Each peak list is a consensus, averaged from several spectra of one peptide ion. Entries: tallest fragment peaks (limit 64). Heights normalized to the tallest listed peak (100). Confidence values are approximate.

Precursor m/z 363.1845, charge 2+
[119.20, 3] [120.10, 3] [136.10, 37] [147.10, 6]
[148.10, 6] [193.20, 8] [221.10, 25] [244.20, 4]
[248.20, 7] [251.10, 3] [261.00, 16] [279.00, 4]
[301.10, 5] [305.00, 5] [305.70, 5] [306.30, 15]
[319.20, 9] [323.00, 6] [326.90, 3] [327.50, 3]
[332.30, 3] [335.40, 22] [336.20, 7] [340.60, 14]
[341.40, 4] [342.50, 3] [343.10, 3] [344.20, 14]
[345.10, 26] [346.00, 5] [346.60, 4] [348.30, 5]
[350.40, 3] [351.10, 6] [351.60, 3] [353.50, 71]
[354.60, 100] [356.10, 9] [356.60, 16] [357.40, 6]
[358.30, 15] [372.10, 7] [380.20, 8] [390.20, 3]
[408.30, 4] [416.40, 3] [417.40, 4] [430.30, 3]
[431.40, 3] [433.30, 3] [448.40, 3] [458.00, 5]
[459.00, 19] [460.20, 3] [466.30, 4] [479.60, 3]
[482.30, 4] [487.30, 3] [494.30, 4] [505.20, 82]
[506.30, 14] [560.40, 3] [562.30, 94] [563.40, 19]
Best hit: YGFGGPK
Certainty: confident
Modified residues: none
Monoisotopic mass: 724.3544 Da
Organism: Schizosaccharomyces pombe
Residues whose order the peaks leave open: none
Assignments: 120.10 imm F | 147.10 y(1) | 193.20 a(2) | 221.10 b(2) | 244.20 y(2) | 301.10 y(3) | 354.60 precursor-H2O²⁺ | 358.30 y(4) | 482.30 b(5) | 505.20 y(5) | 506.30 y(5) iso1 | 562.30 y(6) | 563.40 y(6) iso1

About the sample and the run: Organism: Schizosaccharomyces pombe. Which fragmentation method? CID. Fragment tolerance: 0.5 m/z.